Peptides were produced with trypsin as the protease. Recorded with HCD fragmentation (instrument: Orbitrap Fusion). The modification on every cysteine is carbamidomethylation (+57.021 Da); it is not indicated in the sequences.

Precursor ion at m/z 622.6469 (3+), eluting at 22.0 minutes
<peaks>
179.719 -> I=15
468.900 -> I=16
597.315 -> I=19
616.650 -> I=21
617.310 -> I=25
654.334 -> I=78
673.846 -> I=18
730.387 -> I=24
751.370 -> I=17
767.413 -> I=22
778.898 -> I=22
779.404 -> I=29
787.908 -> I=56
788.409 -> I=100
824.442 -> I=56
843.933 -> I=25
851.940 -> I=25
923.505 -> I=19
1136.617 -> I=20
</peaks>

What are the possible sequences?
YQDIGHTQVGLGTSPHR
Certainty: very high
Alternative assignments: nothing close

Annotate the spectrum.
* 597.315 = y(5)
* 654.334 = y(6)
* 767.413 = y(7)
* 824.442 = y(8)
* 923.505 = y(9)
* 673.846 = y(13)^2
* 730.387 = y(14)^2
* 787.908 = y(15)^2
* 851.940 = y(16)^2
* 778.898 = y(15)-18^2
* 779.404 = y(15)-17^2
* 616.650 = precursor-18^3
* 788.409 = y(15)^2+i

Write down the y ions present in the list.
y5, y6, y7, y8, y9, y13, y14, y15 and y16.

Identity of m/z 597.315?
The annotation at m/z 597.315 is y(5), which stands for the last 5 residues (TSPHR), charge 1+.

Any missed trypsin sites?
No site was missed.

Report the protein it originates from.
Quercetin 2,3-dioxygenase (yhhW, A0A0D8FYC3), residues 158 to 174.